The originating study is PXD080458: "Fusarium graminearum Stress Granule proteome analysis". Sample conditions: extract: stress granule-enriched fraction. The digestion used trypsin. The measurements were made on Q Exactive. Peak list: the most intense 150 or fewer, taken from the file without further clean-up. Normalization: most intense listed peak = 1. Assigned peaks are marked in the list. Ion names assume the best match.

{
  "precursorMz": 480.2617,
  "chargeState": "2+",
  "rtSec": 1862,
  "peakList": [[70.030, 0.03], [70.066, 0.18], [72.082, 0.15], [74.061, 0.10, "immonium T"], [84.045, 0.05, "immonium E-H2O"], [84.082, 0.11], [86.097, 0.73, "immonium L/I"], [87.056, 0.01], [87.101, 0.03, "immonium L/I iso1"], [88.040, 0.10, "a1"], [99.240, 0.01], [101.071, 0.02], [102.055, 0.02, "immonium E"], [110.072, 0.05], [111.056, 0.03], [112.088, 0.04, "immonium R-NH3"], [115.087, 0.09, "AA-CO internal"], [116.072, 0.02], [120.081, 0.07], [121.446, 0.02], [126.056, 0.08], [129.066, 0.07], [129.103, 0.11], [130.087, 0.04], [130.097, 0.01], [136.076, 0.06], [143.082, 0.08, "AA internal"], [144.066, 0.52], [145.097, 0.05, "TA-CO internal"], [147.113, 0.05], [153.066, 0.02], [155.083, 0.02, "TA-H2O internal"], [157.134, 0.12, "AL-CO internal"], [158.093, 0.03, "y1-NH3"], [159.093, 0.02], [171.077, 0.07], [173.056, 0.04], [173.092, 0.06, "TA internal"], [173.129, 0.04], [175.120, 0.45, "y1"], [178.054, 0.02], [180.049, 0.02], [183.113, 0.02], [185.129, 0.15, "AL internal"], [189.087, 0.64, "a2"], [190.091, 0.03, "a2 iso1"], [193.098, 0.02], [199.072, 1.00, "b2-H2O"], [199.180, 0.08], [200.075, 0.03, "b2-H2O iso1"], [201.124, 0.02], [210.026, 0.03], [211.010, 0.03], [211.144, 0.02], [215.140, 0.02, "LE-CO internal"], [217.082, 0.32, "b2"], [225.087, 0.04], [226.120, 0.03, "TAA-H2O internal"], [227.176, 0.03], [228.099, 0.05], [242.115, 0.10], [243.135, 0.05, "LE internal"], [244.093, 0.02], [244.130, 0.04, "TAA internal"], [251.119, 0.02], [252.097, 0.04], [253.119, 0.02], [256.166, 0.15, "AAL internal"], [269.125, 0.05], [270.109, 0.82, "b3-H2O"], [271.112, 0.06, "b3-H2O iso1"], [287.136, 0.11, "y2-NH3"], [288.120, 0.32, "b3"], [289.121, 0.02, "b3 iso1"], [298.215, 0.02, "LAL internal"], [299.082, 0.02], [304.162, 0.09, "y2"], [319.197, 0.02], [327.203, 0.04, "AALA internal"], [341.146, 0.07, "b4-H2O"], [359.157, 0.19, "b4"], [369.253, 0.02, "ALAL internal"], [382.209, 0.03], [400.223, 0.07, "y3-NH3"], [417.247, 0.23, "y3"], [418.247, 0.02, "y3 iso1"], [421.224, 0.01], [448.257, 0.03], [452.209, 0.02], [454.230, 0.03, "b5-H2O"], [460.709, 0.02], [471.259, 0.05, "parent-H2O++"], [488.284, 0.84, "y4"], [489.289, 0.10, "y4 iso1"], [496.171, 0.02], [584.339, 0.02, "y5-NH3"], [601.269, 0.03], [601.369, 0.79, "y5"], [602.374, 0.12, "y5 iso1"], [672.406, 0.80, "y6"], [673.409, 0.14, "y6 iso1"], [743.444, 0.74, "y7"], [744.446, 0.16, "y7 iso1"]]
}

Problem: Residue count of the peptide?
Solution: 9 amino acid residues.

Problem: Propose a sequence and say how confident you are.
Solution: DTAALALER (prob. 0.99)

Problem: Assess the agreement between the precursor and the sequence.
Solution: With a calculated m/z of 480.2615, the error comes to +0.5 ppm.

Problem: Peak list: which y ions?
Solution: y1, y2, y3, y4, y5, y6 and y7.

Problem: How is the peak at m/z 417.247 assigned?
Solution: The peak at m/z 417.247 is y3: the last 3 residues (LER), charge 1+.

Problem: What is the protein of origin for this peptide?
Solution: RNA polymerase II subunit B1 CTD phosphatase RPAP2 homolog (FUG_LOCUS18810, A0A2H3GPU0, Gibberella zeae), residues 204 to 212.